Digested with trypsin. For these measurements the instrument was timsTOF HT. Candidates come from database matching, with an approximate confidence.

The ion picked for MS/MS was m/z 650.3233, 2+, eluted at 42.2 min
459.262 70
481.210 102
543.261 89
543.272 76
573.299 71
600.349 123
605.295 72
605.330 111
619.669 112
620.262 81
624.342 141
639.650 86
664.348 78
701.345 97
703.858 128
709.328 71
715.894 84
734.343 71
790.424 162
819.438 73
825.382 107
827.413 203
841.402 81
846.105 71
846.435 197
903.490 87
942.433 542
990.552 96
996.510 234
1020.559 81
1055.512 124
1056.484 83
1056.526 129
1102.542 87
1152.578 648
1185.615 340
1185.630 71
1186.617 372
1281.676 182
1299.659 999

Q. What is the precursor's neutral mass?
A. 1298.632 Da [(m/z − 1.00728) × 2].

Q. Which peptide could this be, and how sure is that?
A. FPITNFVC(cam)SSK, confident, 99%

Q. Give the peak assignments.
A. y10 = 1152.578, y8 = 942.433, y9 = 1055.512, y4 = 481.210, y7 = 841.402, b7 = 819.438, y6-18 = 709.328, b5 = 573.299, b4 = 459.262

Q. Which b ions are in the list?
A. b4, b5 and b7.

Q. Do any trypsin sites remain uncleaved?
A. Count: 0.